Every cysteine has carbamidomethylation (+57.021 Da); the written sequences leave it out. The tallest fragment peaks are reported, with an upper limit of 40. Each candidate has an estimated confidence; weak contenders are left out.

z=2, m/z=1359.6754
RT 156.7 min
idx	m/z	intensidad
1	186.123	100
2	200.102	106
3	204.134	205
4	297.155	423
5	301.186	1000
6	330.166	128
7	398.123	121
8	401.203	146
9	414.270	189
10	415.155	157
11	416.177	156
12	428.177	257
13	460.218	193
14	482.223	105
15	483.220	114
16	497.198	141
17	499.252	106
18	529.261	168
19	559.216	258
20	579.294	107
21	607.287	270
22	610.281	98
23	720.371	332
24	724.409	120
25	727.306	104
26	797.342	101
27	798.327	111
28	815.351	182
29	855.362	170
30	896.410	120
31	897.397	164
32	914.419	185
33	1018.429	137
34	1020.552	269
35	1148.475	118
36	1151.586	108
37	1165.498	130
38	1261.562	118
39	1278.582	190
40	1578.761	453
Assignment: ITDAQGNDVLIPNTDMPAQYFLPGK (confidence 0.99)
Molecular formula: C121H188N30O39S; Monoisotopic mass: 2717.3371 Da; Share of listed intensity explained: 77%; Bond coverage: 12 of 24; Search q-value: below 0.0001; From protein: DNA-directed RNA polymerase subunit beta' (rpoC, B4EYU8); Residues: 1080-1104; Organism: Proteus mirabilis
Labelled peaks: y3+ 301.19 | y14+ 1578.76 | int(PAQ) 297.16 | int(PAQYFL) 720.37 | int(PAQYF) 607.29 | y9+ 1020.55 | int(PNTDM) 559.22 | int(PNTD) 428.18 | y2+ 204.13 | int(PAQY) 460.22 | y4+ 414.27 | b9+ 914.42 | b8+ 815.35 | b5+ 529.26 | b9-NH3+ 897.40 | int(QGND) 415.16 | int(TDAQ) 416.18 | b4+ 401.20 | b3+ 330.17 | b9-H2O+ 896.41 | y6+ 724.41 | b8-NH3+ 798.33 | y10+ 1151.59 | int(AQ) 200.10 | b8-H2O+ 797.34 | y2-H2O+ 186.12

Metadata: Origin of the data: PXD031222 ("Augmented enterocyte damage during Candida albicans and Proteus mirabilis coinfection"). Organisms in this study: Candida albicans and Proteus mirabilis HI4320. The sample: strain: HI4320; medium: KBM cell culture medium; treatment: none (unconditioned medium); time: 5 h. Digestion: trypsin. The experiment used Q Exactive HF as its mass spectrometer.